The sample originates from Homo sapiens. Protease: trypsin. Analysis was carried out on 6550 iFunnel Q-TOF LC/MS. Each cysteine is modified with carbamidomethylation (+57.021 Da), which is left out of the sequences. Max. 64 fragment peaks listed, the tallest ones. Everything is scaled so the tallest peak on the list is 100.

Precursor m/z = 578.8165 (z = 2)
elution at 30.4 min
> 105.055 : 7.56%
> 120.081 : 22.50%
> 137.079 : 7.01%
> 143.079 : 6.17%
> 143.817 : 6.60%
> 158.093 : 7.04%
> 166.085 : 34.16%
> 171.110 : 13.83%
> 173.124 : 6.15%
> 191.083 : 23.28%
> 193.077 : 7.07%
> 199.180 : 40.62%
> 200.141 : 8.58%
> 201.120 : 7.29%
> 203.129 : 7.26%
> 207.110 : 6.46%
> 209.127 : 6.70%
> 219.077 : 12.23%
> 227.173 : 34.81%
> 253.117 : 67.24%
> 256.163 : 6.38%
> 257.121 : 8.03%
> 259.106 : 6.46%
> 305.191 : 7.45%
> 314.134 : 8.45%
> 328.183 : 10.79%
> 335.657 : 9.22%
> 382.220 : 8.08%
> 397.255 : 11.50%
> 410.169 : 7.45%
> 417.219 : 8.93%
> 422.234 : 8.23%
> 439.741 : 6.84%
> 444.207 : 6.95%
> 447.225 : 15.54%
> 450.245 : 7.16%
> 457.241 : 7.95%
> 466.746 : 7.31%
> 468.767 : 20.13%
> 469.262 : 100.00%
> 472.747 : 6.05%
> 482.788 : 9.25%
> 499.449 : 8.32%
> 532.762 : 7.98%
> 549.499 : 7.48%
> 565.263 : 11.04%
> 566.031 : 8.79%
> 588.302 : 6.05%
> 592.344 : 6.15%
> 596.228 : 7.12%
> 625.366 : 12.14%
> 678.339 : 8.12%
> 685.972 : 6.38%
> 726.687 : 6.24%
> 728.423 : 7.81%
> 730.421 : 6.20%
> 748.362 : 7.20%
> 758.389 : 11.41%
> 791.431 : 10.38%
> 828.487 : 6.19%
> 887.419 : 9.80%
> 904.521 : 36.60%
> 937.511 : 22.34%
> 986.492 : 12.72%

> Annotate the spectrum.
166.085 y1 +F, 253.117 y2 +S, 227.173 b2 +LL, 592.344 b5 +VEH, 791.431 b7 +QA, 904.521 b8 +I, 199.180 a2, 450.245 int(HQAI), 120.081 F immonium

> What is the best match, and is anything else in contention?
LLVEHQAISF
Estimated confidence: 0.90
Alternative assignments: n/a